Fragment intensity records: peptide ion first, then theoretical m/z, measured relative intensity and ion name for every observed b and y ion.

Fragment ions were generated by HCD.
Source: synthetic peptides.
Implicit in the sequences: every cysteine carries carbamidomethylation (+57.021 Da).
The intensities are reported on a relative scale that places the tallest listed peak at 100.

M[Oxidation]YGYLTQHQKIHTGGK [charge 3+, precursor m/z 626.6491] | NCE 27
147.11 ... 4 (y1)
204.13 ... 2 (y2)
261.16 ... 2 (y3)
311.11 ... 15 (b2)
362.20 ... 6 (y4)
368.13 ... 5 (b3)
499.26 ... 5 (y5)
503.28 ... 4 (y9(2+))
531.19 ... 3 (b4)
567.31 ... 1 (y10(2+))
612.35 ... 5 (y6)
617.84 ... 14 (y11(2+))
674.38 ... 27 (y12(2+))
690.34 ... 2 (b11(2+))
740.44 ... 4 (y7)
755.91 ... 15 (y13(2+))
758.87 ... 1 (b12(2+))
784.42 ... 100 (y14(2+))
865.95 ... 19 (y15(2+))
868.50 ... 3 (y8)
1005.56 ... 2 (y9)
1234.67 ... 2 (y11)

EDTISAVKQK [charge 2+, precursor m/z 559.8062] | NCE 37
147.11 ... 22 (y1)
245.08 ... 34 (b2)
275.17 ... 20 (y2)
346.12 ... 35 (b3)
403.27 ... 28 (y3)
502.33 ... 22 (y4)
573.37 ... 23 (y5)
660.40 ... 100 (y6)
874.54 ... 11 (y8)

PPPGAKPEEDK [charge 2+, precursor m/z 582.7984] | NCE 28
147.11 ... 6 (y1)
195.11 ... 11 (b2)
262.14 ... 8 (y2)
391.18 ... 3 (y3)
485.75 ... 36 (y9(2+))
509.75 ... 6 (b10(2+))
534.27 ... 100 (y10(2+))
617.28 ... 5 (y5)
774.41 ... 2 (b8)
873.43 ... 2 (y8)
903.46 ... 5 (b9)
970.48 ... 30 (y9)
1018.48 ... 3 (b10)
1067.54 ... 6 (y10)

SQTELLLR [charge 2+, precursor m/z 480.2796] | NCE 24
175.12 ... 8 (y1)
216.10 ... 90 (b2)
288.20 ... 11 (y2)
317.15 ... 10 (b3)
372.73 ... 3 (y6(2+))
401.29 ... 14 (y3)
436.76 ... 4 (y7(2+))
446.19 ... 4 (b4)
514.37 ... 19 (y4)
559.27 ... 2 (b5)
643.41 ... 25 (y5)
672.36 ... 2 (b6)
744.46 ... 100 (y6)
785.44 ... 1 (b7)

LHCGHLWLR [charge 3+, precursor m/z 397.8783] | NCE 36
175.12 ... 64 (y1)
251.15 ... 35 (b2)
288.20 ... 35 (y2)
294.19 ... 1 (y4(2+))
303.13 ... 4 (b5(2+))
362.72 ... 13 (y5(2+))
391.23 ... 4 (y6(2+))
411.18 ... 4 (b3)
468.20 ... 10 (b4)
471.24 ... 6 (y7(2+))
474.28 ... 100 (y3)
539.77 ... 2 (y8(2+))
587.37 ... 66 (y4)
605.26 ... 9 (b5)
724.43 ... 11 (y5)
781.45 ... 22 (y6)
941.48 ... 22 (y7)

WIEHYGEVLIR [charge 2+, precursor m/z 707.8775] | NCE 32
175.12 ... 28 (y1)
288.20 ... 7 (y2)
300.17 ... 20 (b2)
401.29 ... 10 (y3)
429.21 ... 7 (b3)
493.77 ... 68 (y8(2+))
500.36 ... 20 (y4)
558.30 ... 25 (y9(2+))
566.27 ... 12 (b4)
614.84 ... 18 (y10(2+))
629.40 ... 7 (y5)
686.42 ... 99 (y6)
729.34 ... 8 (b5)
786.36 ... 1 (b6)
849.48 ... 100 (y7)
915.40 ... 3 (b7)
986.54 ... 45 (y8)
1014.47 ... 4 (b8)
1115.58 ... 67 (y9)
1127.55 ... 4 (b9)
1228.67 ... 7 (y10)
1240.64 ... 1 (b10)

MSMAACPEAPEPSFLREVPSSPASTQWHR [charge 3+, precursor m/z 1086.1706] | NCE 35
175.12 ... 100 (y1)
219.08 ... 54 (b2)
312.18 ... 11 (y2)
350.12 ... 20 (b3)
421.16 ... 24 (b4)
492.19 ... 9 (b5)
498.26 ... 10 (y3)
626.32 ... 7 (y4)
627.30 ... 7 (y11(2+))
727.36 ... 9 (y5)
814.40 ... 10 (y6)
819.41 ... 7 (y14(2+))
949.49 ... 9 (y16(2+))
982.49 ... 17 (y8)
1041.53 ... 58 (y18(2+))
1069.52 ... 12 (y9)
1154.58 ... 37 (y20(2+))
1156.55 ... 8 (y10)
1190.10 ... 27 (y21(2+))
1253.60 ... 59 (y11)
1254.62 ... 47 (y22(2+))
1303.14 ... 48 (y23(2+))
1352.67 ... 15 (y12)
1383.16 ... 6 (y24(2+))
1481.71 ... 10 (y13)

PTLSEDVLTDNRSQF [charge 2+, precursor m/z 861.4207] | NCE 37
166.09 ... 1 (y1)
199.11 ... 60 (b2)
294.14 ... 4 (y2)
312.19 ... 12 (b3)
399.22 ... 9 (b4)
537.28 ... 6 (y4)
540.28 ... 1 (y9(2+))
643.29 ... 21 (b6)
651.32 ... 100 (y5)
742.36 ... 3 (b7)
762.37 ... 1 (y13(2+))
766.35 ... 15 (y6)
867.40 ... 38 (y7)
980.48 ... 51 (y8)
1079.55 ... 40 (y9)
1194.57 ... 27 (y10)
1323.62 ... 13 (y11)
1410.65 ... 30 (y12)
1523.73 ... 14 (y13)
1624.78 ... 7 (y14)

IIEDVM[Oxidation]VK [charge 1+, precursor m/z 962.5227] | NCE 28
227.18 ... 15 (b2)
246.18 ... 10 (y2)
356.22 ... 7 (b3)
393.22 ... 100 (y3)
471.24 ... 53 (b4)
492.29 ... 61 (y4)
570.31 ... 53 (b5)
607.31 ... 35 (y5)
717.35 ... 63 (b6)
736.35 ... 35 (y6)
816.42 ... 30 (b7)

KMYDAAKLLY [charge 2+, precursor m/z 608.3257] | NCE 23
182.08 ... 13 (y1)
260.14 ... 11 (b2)
295.17 ... 26 (y2)
404.70 ... 2 (b7(2+))
408.25 ... 3 (y3)
423.21 ... 5 (b3)
461.25 ... 27 (b8(2+))
517.79 ... 100 (b9(2+))
536.34 ... 6 (y4)
538.23 ... 13 (b4)
544.28 ... 2 (y9(2+))
607.38 ... 6 (y5)
609.27 ... 6 (b5)
678.42 ... 11 (y6)
680.31 ... 20 (b6)
793.45 ... 11 (y7)
808.40 ... 22 (b7)
921.49 ... 29 (b8)
956.51 ... 30 (y8)
1034.57 ... 8 (b9)
1087.55 ... 26 (y9)

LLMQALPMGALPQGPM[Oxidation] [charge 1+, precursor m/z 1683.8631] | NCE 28
263.11 ... 4 (y2)
320.13 ... 13 (y3)
545.24 ... 100 (y5)
557.31 ... 12 (b5)
658.32 ... 11 (y6)
670.40 ... 13 (b6)
767.45 ... 2 (b7)
898.49 ... 2 (b8)
1014.47 ... 23 (y10)
1026.55 ... 10 (b10)
1139.63 ... 6 (b11)

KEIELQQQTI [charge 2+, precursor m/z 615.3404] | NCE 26
132.10 ... 25 (y1)
233.15 ... 100 (y2)
258.14 ... 7 (b2)
307.18 ... 1 (b5(2+))
361.21 ... 18 (y3)
371.23 ... 47 (b3)
435.24 ... 22 (b7(2+))
489.27 ... 18 (y4)
499.27 ... 31 (b8(2+))
500.27 ... 41 (b4)
549.79 ... 94 (b9(2+))
613.36 ... 72 (b5)
617.33 ... 16 (y5)
730.41 ... 8 (y6)
741.41 ... 74 (b6)
859.45 ... 4 (y7)
869.47 ... 53 (b7)
972.54 ... 2 (y8)
997.53 ... 78 (b8)
1098.58 ... 21 (b9)